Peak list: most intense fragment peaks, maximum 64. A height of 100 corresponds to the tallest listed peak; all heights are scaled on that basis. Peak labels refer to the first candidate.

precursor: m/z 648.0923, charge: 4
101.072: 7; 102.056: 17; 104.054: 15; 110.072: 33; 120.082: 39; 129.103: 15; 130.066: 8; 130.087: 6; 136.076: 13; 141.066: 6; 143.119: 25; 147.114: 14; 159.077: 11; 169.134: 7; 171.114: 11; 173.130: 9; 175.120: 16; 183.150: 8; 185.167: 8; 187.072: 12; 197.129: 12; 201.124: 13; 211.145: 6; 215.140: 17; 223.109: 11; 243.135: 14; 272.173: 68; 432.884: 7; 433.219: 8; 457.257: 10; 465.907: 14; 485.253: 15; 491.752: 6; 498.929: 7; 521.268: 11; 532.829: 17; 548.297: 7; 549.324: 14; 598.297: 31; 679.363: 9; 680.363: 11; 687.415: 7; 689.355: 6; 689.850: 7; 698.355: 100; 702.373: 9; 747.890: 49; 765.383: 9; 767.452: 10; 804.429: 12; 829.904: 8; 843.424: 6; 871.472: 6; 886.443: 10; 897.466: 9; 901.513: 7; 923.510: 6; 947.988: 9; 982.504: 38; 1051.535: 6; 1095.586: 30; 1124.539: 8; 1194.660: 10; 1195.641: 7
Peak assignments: y1 175.12, y2 272.17, y10++ 598.30, y11+++ 432.88, y12++ 698.36, y12+++ 465.91, y13++ 747.89, y13+++ 498.93, y14++ 804.43, y16++ 897.47, y17++ 947.99, y19+++ 702.37, b4 485.25, b9 982.50, b9++ 491.75, b10 1095.59, b10++ 548.30, b11 1194.66, y12-H2O++ 689.36, a4 457.26, internal TG-H2O 141.07, internal TG 159.08, internal SL-CO 173.13, internal PL-CO 183.15, internal GE 187.07, internal LT-H2O 197.13, internal SL 201.12, internal PL 211.15, internal LT 215.14, internal EL 243.14, Imm-E 102.06, Imm-H 110.07, Imm-F 120.08, y11+++ isotope 433.22
Top hit: FSLHPLTGELVVTGHLDRESEPR
Assignment confidence: firm
PTMs: none | Formula: C114H181N33O36 | Monoisotopic mass: 2588.3347 Da | Precursor error: +2.1 ppm | Share of listed intensity explained: 69% | Cleavages seen: 10 of 22 | Protein's organism: Homo sapiens

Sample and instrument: Source organism: Homo sapiens. The sample: material: cell line; clinical group: cervical cancer; strain: ME180. Digestion enzyme: trypsin. For these spectra the fragmentation method was HCD.